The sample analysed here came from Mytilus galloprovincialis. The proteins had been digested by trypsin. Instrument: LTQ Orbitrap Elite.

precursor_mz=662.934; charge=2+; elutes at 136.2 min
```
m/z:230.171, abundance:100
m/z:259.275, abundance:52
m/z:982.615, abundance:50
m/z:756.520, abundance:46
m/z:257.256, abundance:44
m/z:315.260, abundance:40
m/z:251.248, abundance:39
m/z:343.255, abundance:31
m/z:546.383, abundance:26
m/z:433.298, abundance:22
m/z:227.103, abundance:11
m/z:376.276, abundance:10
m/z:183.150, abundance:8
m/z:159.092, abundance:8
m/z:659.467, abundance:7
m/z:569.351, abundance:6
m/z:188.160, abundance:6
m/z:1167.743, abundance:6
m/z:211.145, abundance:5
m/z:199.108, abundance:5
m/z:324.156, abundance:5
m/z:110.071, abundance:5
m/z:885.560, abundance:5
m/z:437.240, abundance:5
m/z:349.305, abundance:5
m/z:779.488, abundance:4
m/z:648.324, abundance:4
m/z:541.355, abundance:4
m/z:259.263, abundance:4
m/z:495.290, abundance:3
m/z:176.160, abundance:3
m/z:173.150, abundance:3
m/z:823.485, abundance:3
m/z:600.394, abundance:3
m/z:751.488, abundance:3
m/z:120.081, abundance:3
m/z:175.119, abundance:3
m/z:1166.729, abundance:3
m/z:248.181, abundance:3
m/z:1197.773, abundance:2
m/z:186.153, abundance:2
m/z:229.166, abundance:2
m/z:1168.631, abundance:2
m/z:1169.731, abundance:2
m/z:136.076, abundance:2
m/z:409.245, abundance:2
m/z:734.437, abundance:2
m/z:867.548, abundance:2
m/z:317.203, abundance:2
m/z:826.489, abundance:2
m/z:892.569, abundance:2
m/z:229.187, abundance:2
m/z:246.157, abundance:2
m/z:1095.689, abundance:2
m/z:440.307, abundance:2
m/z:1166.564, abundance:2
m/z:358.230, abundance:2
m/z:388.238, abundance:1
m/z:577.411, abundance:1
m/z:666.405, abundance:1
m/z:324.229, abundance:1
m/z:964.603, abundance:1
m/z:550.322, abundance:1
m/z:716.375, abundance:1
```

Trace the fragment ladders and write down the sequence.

The 2+ precursor at m/z 662.934 corresponds to a neutral mass of 1323.853 Da.

y series, C-terminal residue first, counted from water plus a proton (19.018):
y1 376.276: +357.258 = K(+229.16)
y2 433.298: +57.022 = G
y3 546.383: +113.085 = L/I
y4 659.467: +113.084 = L/I
y5 756.520: +97.053 = P
y6 885.560: +129.040 = E
y7 982.615: +97.055 = P
Between the last y ion and the whole peptide (MH+): 342.25 = L/I with the terminal +229.16

b series, read from the N-terminus, starting from a proton (1.007):
b1 343.255: +342.248 = L/I with the terminal +229.16
b2 440.307: +97.052 = P
b3 569.351: +129.044 = E
b4 666.405: +97.054 = P
b5 779.488: +113.083 = L/I
b6 892.569: +113.081 = L/I
Step from the last b ion to MH+ less water: 414.28 = a gap that fits G + K(+229.16) (order open)

The matched peptide is [+229.1629]-IPEPILGK[+229.1629], calculated mass 1323.853 Da. The masses do not tell L from I, so that choice is not read from the ladders.

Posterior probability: 99%
Fragment annotation:
| m/z | ion |
|---|---|
| 376.28 | y1 |
| 433.30 | y2 |
| 546.38 | y3 |
| 659.47 | y4 |
| 756.52 | y5 |
| 885.56 | y6 |
| 982.62 | y7 |
| 343.26 | b1 |
| 440.31 | b2 |
| 569.35 | b3 |
| 666.41 | b4 |
| 779.49 | b5 |
| 892.57 | b6 |
| 867.55 | y6-H2O |
| 964.60 | y7-H2O |
| 315.26 | a1 |
| 541.36 | a3 |
| 751.49 | a5 |
| 183.15 | internal-PI-CO |
| 199.11 | internal-PE-CO |
| 211.15 | internal-PI |
| 227.10 | internal-PE |
| 324.16 | internal-PEP |
| 324.23 | internal-PIL |
| 437.24 | internal-PEPI |
| 550.32 | internal-PEPIL |
| 230.17 | cleaved tag |